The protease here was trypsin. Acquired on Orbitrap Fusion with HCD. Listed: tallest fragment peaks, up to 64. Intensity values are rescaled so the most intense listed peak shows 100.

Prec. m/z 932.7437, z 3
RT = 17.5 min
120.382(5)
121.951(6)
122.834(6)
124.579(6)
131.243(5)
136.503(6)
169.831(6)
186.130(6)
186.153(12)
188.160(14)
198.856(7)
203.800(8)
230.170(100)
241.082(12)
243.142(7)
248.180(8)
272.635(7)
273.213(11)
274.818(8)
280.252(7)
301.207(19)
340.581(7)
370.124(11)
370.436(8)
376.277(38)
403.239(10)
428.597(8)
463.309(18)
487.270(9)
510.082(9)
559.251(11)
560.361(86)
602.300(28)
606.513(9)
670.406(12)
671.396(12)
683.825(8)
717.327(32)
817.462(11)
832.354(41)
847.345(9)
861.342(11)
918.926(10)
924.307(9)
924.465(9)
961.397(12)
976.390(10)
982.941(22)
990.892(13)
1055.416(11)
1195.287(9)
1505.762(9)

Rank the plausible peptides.
(+229.16)-AGEDDDEREC(+57.02)GEEEEEQPSK(+229.16) (confident, 99%)

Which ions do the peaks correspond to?
230.170 → intact tag
273.213 → a1
301.207 → b1
376.277 → y1
463.309 → y2
487.270 → b3
559.251 → b8(2+)
560.361 → y3
602.300 → b4
670.406 → y4-H2O
671.396 → y4-NH3
717.327 → b5
817.462 → y5
832.354 → b6
861.342 → b13(2+)
961.397 → b7
982.941 → y14(2+)

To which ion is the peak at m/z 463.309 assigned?
That peak, m/z 463.309, is y2: the last 2 residues (SK), charge 1+.